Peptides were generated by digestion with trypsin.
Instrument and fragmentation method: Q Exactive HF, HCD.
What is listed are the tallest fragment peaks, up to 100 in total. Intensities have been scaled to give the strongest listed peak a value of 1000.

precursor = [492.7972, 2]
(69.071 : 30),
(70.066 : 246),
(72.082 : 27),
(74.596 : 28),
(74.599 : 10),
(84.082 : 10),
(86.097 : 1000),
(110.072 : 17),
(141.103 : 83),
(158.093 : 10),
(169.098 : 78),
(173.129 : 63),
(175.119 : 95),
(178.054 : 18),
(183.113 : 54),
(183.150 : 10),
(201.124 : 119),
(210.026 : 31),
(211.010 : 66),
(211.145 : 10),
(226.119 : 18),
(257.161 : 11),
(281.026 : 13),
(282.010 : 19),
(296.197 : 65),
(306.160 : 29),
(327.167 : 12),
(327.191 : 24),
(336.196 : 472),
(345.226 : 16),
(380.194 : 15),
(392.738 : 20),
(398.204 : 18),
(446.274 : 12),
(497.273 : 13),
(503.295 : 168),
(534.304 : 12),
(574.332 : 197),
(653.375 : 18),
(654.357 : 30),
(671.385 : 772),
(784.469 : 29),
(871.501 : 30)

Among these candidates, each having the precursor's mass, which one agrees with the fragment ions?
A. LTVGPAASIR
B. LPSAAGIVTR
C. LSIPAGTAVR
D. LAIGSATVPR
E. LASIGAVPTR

Answer: C (LSIPAGTAVR).

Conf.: 99%
Peaks accounted for: 86.10 is imm L/I, 671.39 is y7, 336.20 is y7^2, 70.07 is imm P, 574.33 is y6, 503.30 is y5, 201.12 is b2, 175.12 is y1, 141.10 is internal PA-CO, 169.10 is internal PA, 296.20 is b3-H2O, 173.13 is a2, 183.11 is b2-H2O, 871.50 is y9, 654.36 is y7-NH3, 784.47 is y8, 72.08 is imm V, 327.19 is y7-H2O^2, 392.74 is y8^2, 653.38 is y7-H2O, 226.12 is internal PAG, 398.20 is internal PAGTA, 345.23 is y3, 497.27 is internal PAGTAV, 446.27 is y4, 327.17 is internal PAGT, 257.16 is y2-NH3, 183.15 is internal IP-CO, 158.09 is y1-NH3, 211.15 is internal IP